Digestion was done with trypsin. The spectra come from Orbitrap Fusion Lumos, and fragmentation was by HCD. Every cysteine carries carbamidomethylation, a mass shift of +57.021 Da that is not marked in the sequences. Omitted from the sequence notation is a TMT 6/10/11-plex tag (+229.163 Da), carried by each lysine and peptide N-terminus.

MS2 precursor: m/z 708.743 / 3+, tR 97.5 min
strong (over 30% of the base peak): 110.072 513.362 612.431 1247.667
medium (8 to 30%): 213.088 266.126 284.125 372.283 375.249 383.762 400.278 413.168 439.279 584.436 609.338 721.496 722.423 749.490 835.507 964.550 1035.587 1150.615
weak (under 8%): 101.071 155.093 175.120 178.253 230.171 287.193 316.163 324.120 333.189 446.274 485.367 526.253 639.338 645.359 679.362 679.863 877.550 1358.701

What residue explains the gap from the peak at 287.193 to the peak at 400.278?
The separation is 113.085, consistent with leucine or isoleucine (L/I) at residue mass 113.084.

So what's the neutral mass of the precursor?
2123.207 Da = 3 × (m/z − 1.00728).

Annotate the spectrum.
175.120 -> y1+ +R; 333.189 -> y3+ +GT; 446.274 -> y4+ +I; 609.338 -> y5+ +Y; 722.423 -> y6+ +L; 835.507 -> y7+ +I; 964.550 -> y8+ +E; 1035.587 -> y9+ +A; 1150.615 -> y10+ +D; 1247.667 -> y11+ +P; 287.193 -> b1+ +G; 400.278 -> b2+ +I; 513.362 -> b3+ +L; 612.431 -> b4+ +V; 749.490 -> b5+ +H; 375.249 -> b5++; 877.550 -> b6+ +Q; 439.279 -> b6++; 645.359 -> b10++; 316.163 -> y3-NH3+; 1358.701 -> y12-NH3+; 679.362 -> y12-H2O++; 372.283 -> a2+; 485.367 -> a3+; 584.436 -> a4+; 721.496 -> a5+; 213.088 -> int(PD); 266.126 -> int(HQ); 284.125 -> int(PDA); 413.168 -> int(PDAE); 526.253 -> int(PDAEI); 639.338 -> int(PDAEIL); 101.071 -> immonium Q; 110.072 -> immonium H; 230.171 -> intact tag; 679.863 -> y12-H2O++ M+1

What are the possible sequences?
GILVHQPDAEILYIGTR, probability 99%

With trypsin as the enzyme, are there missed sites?
No, none.

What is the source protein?
UDP-N-acetylglucosamine--N-acetylmuramyl-(pentapeptide) pyrophosphoryl-undecaprenol N-acetylglucosamine transferase (murG, B8FT56), residues 23 to 39.

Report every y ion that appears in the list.
y1, y3, y4, y5, y6, y7, y8, y9, y10 and y11.

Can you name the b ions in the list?
b1, b2, b3, b4, b5, b6 and b10.